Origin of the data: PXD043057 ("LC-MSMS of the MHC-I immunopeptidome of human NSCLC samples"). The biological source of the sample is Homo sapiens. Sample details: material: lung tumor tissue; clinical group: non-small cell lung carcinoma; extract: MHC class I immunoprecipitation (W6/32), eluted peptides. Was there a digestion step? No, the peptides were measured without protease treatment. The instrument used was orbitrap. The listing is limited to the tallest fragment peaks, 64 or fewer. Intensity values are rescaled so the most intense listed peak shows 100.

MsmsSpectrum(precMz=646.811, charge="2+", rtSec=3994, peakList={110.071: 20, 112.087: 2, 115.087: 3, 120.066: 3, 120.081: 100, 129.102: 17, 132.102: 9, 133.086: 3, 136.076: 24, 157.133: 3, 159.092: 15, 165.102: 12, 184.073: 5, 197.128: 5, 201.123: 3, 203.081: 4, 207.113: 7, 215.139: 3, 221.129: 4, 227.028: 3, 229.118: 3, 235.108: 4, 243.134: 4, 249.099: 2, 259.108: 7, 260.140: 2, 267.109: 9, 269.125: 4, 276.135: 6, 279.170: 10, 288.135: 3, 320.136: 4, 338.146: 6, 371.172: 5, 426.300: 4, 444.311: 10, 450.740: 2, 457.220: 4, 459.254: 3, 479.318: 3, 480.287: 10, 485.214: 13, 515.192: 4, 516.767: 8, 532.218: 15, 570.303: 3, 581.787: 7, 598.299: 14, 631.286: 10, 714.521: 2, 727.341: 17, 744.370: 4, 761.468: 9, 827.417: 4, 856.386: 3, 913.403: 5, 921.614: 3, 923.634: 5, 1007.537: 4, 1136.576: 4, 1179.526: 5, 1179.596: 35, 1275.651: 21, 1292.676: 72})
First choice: HEAFIEEGTFL, probability 0.99
Elemental formula: C60H85N13O19
Share of listed intensity explained: 36%
Bonds covered: 9 of 10
Protein: S-adenosylmethionine synthase isoform type-2 (MAT2A, P31153)
Neutral mass: 1291.607 Da
Order not fixed by the main ion series: H1-E2
Fragment annotation: F immonium 120.081, H immonium 110.071, b6+ 727.341, b5+ 598.299, b4+ 485.214, y2+ 279.170, b2+ 267.109, y1+ 132.102, b3+ 338.146, b8+ 913.403, b3-H2O+ 320.136, a4+ 457.220, b7+ 856.386, a5+ 570.303, b2-H2O+ 249.099
Apparently also in the isolation window: REMDVIRNFL (2+), giving b4+ 532.218, b5+ 631.286, b6+ 744.370, y6+ 761.468, y8+ 1007.537, y9+ 1136.576